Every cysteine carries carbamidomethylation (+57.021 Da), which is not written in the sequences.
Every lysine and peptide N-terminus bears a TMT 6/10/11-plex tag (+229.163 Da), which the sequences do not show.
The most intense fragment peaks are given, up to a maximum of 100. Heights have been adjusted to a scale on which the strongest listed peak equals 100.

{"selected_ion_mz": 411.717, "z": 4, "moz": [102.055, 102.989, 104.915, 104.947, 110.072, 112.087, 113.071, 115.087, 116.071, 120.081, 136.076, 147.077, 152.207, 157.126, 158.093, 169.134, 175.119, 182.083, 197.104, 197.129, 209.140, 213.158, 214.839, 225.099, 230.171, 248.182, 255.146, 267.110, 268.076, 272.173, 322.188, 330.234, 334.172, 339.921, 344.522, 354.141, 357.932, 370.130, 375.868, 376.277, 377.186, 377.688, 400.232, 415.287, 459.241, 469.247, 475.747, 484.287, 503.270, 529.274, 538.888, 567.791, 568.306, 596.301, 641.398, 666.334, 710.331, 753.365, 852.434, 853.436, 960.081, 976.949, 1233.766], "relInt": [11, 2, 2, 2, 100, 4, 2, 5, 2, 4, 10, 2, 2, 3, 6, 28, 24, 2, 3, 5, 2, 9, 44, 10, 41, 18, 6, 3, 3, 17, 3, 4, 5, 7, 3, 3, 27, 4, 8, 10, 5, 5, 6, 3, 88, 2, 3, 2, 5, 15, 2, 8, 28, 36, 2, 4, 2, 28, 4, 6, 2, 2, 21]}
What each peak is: y1 +R = 175.119 | y2 +P = 272.173 | y3 +Q = 400.232 | y4 +E = 529.274 | y5 +H = 666.334 | y6 +S = 753.365 | y6++ = 377.186 | y7 +V = 852.434 | b3 +GGD = 459.241 | b4 +H = 596.301 | y1-NH3 = 158.093 | y2-NH3 = 255.146 | a4 = 568.306 | internal VP-CO = 169.134 | internal SH-CO = 197.104 | internal VP = 197.129 | internal SH = 225.099 | internal HE = 267.110 | internal SHE = 354.141 | Imm-E = 102.055 | Imm-H = 110.072 | Imm-R-NH3 = 112.087 | intact tag = 230.171
Proposed peptides:
1) GGDHVPVSHEQPR (99%)
PTMs: only the fixed ones; Elemental formula: C67[13C]4H111N22[15N]O22; Monoisotopic mass: 1642.8379 Da; Matched intensity: 65%; Protein match: Solute carrier family 38 member 10 (SLC38A10, Q9HBR0); Location: 990-1002; Organism: Homo sapiens; Precursor neutral mass: 1642.839 Da

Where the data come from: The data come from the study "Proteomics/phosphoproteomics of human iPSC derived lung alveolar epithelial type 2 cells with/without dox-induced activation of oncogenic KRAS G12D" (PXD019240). The sample was prepared from Homo sapiens. Sample details: strain: iPSC line with NKX2-1 GFP and SFTPC tdTomato reporters; material: iPSC-derived alveolar epithelial type 2 cells; genotype: doxycycline-inducible KRAS G12D in AAVS1; extract: whole proteome; tmt mix: doxycycline vs vehicle. Peptides were produced with trypsin as the protease. Instrument: Q Exactive HF-X. The peak lists were processed by MaxQuant, which moves fragments of known charge to their 1+ m/z.